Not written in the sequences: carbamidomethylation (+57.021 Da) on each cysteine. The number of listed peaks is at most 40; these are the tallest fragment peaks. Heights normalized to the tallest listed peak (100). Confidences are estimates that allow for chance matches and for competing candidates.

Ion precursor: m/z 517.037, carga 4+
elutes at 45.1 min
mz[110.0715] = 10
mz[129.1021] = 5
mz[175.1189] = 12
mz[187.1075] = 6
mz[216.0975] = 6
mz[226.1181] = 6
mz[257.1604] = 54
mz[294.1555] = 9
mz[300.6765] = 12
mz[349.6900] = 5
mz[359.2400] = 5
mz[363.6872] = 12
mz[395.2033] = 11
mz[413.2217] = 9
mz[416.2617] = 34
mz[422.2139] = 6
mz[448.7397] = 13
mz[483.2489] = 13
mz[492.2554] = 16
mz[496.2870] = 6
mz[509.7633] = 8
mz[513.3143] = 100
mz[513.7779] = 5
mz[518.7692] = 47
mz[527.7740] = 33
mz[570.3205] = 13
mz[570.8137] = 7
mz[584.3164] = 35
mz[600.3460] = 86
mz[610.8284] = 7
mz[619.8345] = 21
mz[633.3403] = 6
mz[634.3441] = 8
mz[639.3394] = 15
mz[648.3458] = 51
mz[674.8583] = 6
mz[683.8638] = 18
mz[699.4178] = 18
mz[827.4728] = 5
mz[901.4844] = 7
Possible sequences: {"GVHTPPHVASALAGAVSPGALR": 0.99}
Modifications: none
Molecular formula: C91H149N29O26
Calculated mass: 2064.1229 Da
Intensity explained: 90%
Protein: F-box only protein 42 (FBXO42, Q6P3S6)
Residues: 536-557
Precursor neutral mass: 2064.119 Da
Matched peaks:
- 110.0715: H immonium
- 129.1021: a2
- 175.1189: y1
- 187.1075: internal VS
- 226.1181: internal PGA
- 257.1604: y5(2+)
- 294.1555: b3
- 300.6765: y6(2+)
- 359.2400: y3
- 363.6872: b7(2+)
- 395.2033: b4
- 413.2217: b8(2+)
- 416.2617: y4
- 448.7397: b9(2+)
- 483.2489: b10-H2O(2+)
- 492.2554: b5
- 496.2870: y5-NH3
- 513.3143: y5
- 518.7692: b11-H2O(2+)
- 527.7740: b11(2+)
- 584.3164: b12(2+)
- 600.3460: y6
- 610.8284: b13-H2O(2+)
- 619.8345: b13(2+)
- 639.3394: b14-H2O(2+)
- 648.3458: b14(2+)
- 674.8583: b15-H2O(2+)
- 683.8638: b15(2+)
- 699.4178: y7
- 827.4728: y9

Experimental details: The sample originates from Homo sapiens. Ion dissociation was performed by HCD.